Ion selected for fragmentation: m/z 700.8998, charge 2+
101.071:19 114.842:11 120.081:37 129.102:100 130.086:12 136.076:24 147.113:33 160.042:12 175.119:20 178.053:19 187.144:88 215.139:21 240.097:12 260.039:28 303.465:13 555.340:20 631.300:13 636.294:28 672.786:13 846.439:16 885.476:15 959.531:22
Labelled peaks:
m/z 129.10: y1-H2O
m/z 147.11: y1
m/z 959.53: y8
m/z 555.34: b5
m/z 101.07: imm. Q
m/z 846.44: y7
m/z 885.48: b8
m/z 130.09: y1-NH3
Sequences that fit:
* KAELLC[+57.0215]GIQLQK (90%)
Calculated mass: 1399.7857 Da
Mass error: -0.5 ppm
Measured neutral mass: 1399.785 Da
Order taken from the database: K1-L4, C6-I8, Q9-Q11

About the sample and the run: The sample was obtained from Bacillus atrophaeus ATCC 9372. Recorded for this sample: strain: ATCC 9372; material: spores; extract: SDS-PAGE single band, trypsin digest. enzyme=trypsin. Instrument = Q Exactive HF.